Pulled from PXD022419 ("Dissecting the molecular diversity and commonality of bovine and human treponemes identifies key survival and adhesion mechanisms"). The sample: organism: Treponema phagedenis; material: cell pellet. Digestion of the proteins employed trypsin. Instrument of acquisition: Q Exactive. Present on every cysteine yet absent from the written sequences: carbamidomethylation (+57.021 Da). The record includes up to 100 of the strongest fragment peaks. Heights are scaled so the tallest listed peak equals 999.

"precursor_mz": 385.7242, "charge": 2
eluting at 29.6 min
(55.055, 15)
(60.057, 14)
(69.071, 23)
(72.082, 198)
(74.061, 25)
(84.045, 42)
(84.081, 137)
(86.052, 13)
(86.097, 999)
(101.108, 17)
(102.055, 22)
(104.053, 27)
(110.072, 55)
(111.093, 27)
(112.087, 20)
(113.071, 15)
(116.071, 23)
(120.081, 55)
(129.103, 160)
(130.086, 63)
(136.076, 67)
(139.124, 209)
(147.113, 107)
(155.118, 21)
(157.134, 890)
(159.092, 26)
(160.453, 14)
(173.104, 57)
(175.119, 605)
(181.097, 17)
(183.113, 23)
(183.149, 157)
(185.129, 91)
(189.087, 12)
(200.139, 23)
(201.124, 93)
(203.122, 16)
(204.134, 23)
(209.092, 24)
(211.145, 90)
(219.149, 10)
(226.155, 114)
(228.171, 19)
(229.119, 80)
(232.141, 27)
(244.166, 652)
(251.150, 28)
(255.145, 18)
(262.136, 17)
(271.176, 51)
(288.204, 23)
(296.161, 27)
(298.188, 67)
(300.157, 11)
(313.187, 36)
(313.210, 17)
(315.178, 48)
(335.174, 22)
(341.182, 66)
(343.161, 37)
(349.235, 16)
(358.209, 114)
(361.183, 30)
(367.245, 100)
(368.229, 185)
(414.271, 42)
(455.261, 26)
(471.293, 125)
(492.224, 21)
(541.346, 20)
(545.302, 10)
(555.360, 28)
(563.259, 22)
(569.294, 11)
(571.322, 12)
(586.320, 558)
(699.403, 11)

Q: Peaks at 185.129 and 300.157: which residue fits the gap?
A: Observed difference: 115.028. Matching residue: aspartate (D). Residue mass: 115.027.

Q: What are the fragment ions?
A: {"84.081": "imm(K-NH3)", "86.097": "imm(L/I)", "101.108": "imm(K)", "129.103": "y1-H2O", "130.086": "y1-NH3", "147.113": "y1", "157.134": "a2", "185.129": "b2", "201.124": "int(ID-CO)", "226.155": "y2-H2O", "229.119": "int(ID)", "244.166": "y2", "300.157": "b3", "341.182": "y3-NH3", "343.161": "int(DLN)", "358.209": "y3", "471.293": "y4", "569.294": "y5-NH3", "586.320": "y5", "699.403": "y6"}

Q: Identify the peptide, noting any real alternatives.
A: AIDLNPK
Confidence: 0.99

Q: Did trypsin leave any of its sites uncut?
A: None were missed.

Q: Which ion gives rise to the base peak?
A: For m/z 86.097, the assignment is imm(L/I): the immonium ion of leucine or isoleucine.